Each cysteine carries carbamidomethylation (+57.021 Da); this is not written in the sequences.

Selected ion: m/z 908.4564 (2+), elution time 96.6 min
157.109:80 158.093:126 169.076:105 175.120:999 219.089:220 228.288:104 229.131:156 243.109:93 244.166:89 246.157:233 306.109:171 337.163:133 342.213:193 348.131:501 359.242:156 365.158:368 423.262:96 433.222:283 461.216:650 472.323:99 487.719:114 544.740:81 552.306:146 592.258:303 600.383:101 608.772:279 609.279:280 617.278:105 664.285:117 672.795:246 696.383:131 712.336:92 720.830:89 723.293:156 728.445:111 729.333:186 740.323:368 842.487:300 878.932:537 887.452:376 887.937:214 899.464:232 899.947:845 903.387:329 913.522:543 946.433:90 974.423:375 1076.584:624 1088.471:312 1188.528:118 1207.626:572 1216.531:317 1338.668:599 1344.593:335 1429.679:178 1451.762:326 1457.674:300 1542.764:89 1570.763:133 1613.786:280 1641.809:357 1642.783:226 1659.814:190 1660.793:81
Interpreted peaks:
y1 +R: 175.12
y2 +A: 246.16
y3 +L: 359.24
y4 +L: 472.32
y5 +Q: 600.38
y6 +Q: 728.45
y7 +N: 842.49
y8 +A: 913.52
y9 +Y: 1076.58
y10 +M: 1207.63
y11 +M: 1338.67
y12 +I: 1451.76
y14 +GE[Cation:Na]: 1659.81
b3 +RGE[Cation:Na]: 365.16
b5 +IM: 609.28
b6 +M: 740.32
b7 +Y: 903.39
b8 +A: 974.42
b8^2: 487.72
b9 +N: 1088.47
b9^2: 544.74
b10 +Q: 1216.53
b10^2: 608.77
b11 +Q: 1344.59
b11^2: 672.80
b12 +L: 1457.67
b12^2: 729.33
b13 +L: 1570.76
b14 +A: 1641.81
y1-H2O: 157.11
y1-NH3: 158.09
y2-NH3: 229.13
y3-NH3: 342.21
y14-NH3: 1642.78
b3-NH3: 348.13
b4-NH3: 461.22
b5-NH3: 592.26
b6-NH3: 723.29
b11-NH3^2: 664.29
b12-NH3^2: 720.83
a3: 337.16
a8: 946.43
a10: 1188.53
a12: 1429.68
a13: 1542.76
parent-H2O^2: 899.46
parent-NH3^2: 899.95
internal-NQ: 243.11
Top candidate: RGEIMMYANQQLLAR + a sodium ion in place of a proton (+21.982 Da) (site open), 0.90
Observed mass: 1814.898 Da

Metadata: This one is from Bombyx mori. Recorded for this sample: material: whole animal; time: pupa, day 3 post-pupation; stage: pupa. Enzyme: trypsin. Run on Orbitrap Exploris 480, fragmented with HCD.